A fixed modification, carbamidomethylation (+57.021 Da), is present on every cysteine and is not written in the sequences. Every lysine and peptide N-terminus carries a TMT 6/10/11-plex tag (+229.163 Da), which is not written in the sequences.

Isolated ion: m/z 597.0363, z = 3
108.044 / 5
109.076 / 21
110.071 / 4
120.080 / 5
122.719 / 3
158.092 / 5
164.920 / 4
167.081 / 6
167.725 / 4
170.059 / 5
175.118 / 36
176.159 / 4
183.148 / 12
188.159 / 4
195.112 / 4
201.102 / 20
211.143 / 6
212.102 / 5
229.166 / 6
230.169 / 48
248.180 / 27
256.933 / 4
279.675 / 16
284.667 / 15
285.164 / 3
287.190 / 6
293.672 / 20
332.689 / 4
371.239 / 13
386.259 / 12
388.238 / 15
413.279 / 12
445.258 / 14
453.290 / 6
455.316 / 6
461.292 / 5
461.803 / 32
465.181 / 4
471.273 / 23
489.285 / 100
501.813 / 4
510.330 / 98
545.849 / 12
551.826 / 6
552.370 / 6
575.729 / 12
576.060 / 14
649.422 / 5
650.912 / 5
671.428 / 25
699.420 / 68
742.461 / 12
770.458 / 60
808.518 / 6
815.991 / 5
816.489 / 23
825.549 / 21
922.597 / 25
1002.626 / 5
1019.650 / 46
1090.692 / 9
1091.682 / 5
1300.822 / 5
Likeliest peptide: GTTPLAPPPKPVR, probability 99%
Elemental formula: C77[13C]8H143N19[15N]2O20
Mass error: -8.7 ppm
From protein: RalBP1-associated Eps domain-containing protein 1 (Reps1, O54916)
Residues: 691-703
Taxon: Mus musculus
Order not fixed by the main ion series: P4-L5, P9-K10, P11-V12
Marked peaks:
158.092 y1-NH3
175.118 y1
183.148 internal PL-CO
195.112 internal PP
211.143 internal PL
230.169 whole tag
287.190 b1
371.239 y3
388.238 b2
413.279 y5++
453.290 y6-NH3++
455.316 internal PK
461.292 a3
461.803 y6++
471.273 b3-H2O
489.285 b3
501.813 y7-NH3++
510.330 y7++
545.849 y8++
552.370 internal PPK
649.422 internal PPPK
650.912 y10++
671.428 a5
699.420 b5
742.461 a6
770.458 b6
808.518 y5-NH3
825.549 y5
922.597 y6
1002.626 y7-NH3
1019.650 y7
1090.692 y8
1300.822 y10

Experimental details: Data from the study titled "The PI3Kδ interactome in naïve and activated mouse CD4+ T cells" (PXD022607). The sample was obtained from Mus musculus. Experimental condition: material: CD4+ T cell blasts; extract: streptavidin affinity purification; mixed: p110δ-AviTag vs control pull-down, unstimulated vs TCR-stimulated. The peptides result from digestion with trypsin. Measured on Q Exactive Plus (HCD).